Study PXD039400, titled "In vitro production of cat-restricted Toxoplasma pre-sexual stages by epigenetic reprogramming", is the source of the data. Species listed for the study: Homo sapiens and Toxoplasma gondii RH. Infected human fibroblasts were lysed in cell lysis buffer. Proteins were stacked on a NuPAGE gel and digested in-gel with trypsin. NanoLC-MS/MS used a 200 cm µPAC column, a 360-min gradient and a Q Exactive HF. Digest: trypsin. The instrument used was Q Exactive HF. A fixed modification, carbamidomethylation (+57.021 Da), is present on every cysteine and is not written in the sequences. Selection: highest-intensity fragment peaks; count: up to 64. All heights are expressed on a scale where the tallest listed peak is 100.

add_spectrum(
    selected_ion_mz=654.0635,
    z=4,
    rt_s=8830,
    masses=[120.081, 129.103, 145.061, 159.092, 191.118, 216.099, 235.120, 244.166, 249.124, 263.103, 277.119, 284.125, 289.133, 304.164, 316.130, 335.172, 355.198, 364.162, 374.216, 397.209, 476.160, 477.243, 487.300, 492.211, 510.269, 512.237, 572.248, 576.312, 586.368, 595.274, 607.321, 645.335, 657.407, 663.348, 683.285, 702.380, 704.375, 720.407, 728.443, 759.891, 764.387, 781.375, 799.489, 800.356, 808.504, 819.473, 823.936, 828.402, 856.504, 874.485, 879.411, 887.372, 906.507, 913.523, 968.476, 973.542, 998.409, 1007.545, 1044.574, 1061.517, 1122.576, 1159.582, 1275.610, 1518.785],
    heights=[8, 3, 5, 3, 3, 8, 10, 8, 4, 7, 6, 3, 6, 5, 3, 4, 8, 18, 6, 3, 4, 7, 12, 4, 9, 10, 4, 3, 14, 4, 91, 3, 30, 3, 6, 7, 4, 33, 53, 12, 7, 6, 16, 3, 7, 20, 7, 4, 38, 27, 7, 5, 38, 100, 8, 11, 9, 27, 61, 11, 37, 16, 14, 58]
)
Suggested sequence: SGAFEWECKPGEIDTSVLPHEPK
P(correct): 99%
Calculated mass: 2612.2217 Da
Precursor mass error: +1.2 ppm
Intensity explained: 49%
Backbone bonds with an ion: 14 of 22
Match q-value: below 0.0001
Matched peaks: 120.081 -> F immonium; 129.103 -> y1-18; 145.061 -> b2; 159.092 -> W immonium; 216.099 -> b3; 235.120 -> int. PH; 244.166 -> y2; 249.124 -> int. FE-28; 277.119 -> int. FE; 284.125 -> int. PGE; 289.133 -> int. CK; 304.164 -> y5(2+); 316.130 -> int. EW; 355.198 -> y3-18; 364.162 -> int. PHE; 397.209 -> int. PGEI; 476.160 -> int. WEC; 477.243 -> int. LPHE; 492.211 -> b5; 510.269 -> y4; 512.237 -> int. PGEID; 607.321 -> y5; 720.407 -> y6; 759.891 -> y14(2+); 819.473 -> y7; 823.936 -> y15(2+); 906.507 -> y8; 968.476 -> y17(2+); 1007.545 -> y9; 1061.517 -> y18(2+); 1122.576 -> y10; 1518.785 -> y14
Probable second peptide in the scan: FDMGGAAAVLGAAR, charge 2, m/z 653.84; its peaks: 263.103 -> b2; 374.216 -> y4; 487.300 -> y5; 586.368 -> y6; 657.407 -> y7; 728.443 -> y8; 856.504 -> y10; 913.523 -> y11